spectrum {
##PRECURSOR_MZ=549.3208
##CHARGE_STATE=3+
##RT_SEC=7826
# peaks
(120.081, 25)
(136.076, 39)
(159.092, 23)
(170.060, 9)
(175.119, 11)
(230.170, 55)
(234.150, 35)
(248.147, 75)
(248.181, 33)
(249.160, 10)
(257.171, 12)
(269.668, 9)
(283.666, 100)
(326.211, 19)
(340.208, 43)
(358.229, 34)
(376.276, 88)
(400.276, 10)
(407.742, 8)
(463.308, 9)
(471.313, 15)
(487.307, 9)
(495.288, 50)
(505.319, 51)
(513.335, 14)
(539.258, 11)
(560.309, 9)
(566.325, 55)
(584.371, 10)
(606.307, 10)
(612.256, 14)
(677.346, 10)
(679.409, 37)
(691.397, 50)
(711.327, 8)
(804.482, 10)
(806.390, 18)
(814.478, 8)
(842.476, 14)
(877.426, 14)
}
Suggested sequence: [+229.1629]-QHALYIWEK[+229.1629], 99%
PTMs: a TMT 6/10/11-plex tag on the N-terminus and a TMT 6/10/11-plex tag on K9; Monoisotopic mass: 1644.9394 Da; Share of listed intensity explained: 70%; Bonds covered: 8 of 8; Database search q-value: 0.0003; Neutral mass: 1644.941 Da; Order not fixed by the main ion series: none
Labelled peaks: 376.276 [y1+ +K[+229.1629]]; 505.319 [y2+ +E]; 691.397 [y3+ +W]; 804.482 [y4+ +I]; 358.229 [b1+ +[+229.1629]-Q]; 495.288 [b2+ +H]; 248.147 [b2++]; 566.325 [b3+ +A]; 283.666 [b3++]; 679.409 [b4+ +L]; 340.208 [b4++]; 842.476 [b5+ +Y]; 487.307 [y2-H2O+]; 814.478 [a5+]; 136.076 [imm Y]; 159.092 [imm W]; 230.170 [tag ion]

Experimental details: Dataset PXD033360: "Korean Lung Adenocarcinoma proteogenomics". The biological source of the sample is Homo sapiens. Conditions of this sample: material: lung tissue; clinical group: never-smoker lung adenocarcinoma without EGFR or ALK alteration; extract: tryptic peptides, high-pH reversed-phase fraction, global proteome; fraction: 10. The digest was prepared with trypsin. Mass spectrometer: Q Exactive. Fragmentation method: HCD.